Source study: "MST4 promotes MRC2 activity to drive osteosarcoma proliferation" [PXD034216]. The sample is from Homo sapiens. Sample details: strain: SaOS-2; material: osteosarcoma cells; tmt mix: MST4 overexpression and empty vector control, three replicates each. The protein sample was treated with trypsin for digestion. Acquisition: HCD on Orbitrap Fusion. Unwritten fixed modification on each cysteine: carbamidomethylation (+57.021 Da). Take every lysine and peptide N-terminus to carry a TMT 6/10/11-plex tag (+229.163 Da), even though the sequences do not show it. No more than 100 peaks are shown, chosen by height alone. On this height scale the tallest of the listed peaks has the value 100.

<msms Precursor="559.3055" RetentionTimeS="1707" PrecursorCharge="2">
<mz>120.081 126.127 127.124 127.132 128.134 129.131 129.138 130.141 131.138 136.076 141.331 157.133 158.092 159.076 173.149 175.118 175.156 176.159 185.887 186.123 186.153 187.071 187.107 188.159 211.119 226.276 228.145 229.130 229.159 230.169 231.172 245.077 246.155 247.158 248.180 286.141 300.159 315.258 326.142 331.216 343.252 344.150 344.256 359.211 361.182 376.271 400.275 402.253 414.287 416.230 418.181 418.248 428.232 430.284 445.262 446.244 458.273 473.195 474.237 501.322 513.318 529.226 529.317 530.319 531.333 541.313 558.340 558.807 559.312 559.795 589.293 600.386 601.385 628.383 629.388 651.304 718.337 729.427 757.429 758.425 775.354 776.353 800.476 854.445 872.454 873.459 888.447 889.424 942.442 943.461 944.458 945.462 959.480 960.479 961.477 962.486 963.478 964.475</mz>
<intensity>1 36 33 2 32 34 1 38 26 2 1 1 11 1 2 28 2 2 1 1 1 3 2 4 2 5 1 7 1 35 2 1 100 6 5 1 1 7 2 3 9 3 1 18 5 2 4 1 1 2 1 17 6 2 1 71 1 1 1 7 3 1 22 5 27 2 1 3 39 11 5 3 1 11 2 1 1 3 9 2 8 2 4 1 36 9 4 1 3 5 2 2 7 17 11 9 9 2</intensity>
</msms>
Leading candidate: LGEVEDAR, 0.99
PTMs: only the fixed ones
Error: -1.2 ppm
Cleavages seen: 7 of 7
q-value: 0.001
Source protein: Rhomboid domain-containing protein 2 (RHBDD2, Q6NTF9)
Precursor neutral mass: 1116.596 Da
Residues whose order the peaks leave open: none
Annotation: 246.155: y2, 130.141: reporter ion, 872.454: b6, 126.127: reporter ion, 230.169: tag ion, 129.131: reporter ion, 127.124: reporter ion, 128.134: reporter ion, 175.118: y1, 131.138: reporter ion, 529.317: b3, 628.383: b4, 158.092: y1-NH3, 757.429: b5, 343.252: b1, 873.459: b6 iso1, 775.354: y7, 229.130: y2-NH3, 315.258: a1, 501.322: a3, 247.158: y2 iso1, 589.293: y5, 361.182: y3, 530.319: b3 iso1, 400.275: b2, 729.427: a5, 187.071: int. GE, 600.386: a4, 231.172: tag ion iso1, 758.425: b5 iso1, 629.388: b4 iso1, 776.353: y7 iso1, 127.132: reporter ion, 854.445: b6-H2O, 245.077: int. ED, 228.145: y2-H2O, 718.337: y6, 473.195: y4-NH3, 159.076: int. GE-CO, 286.141: y5-H2O++, 601.385: a4 iso1, 344.256: b1 iso1, 129.138: reporter ion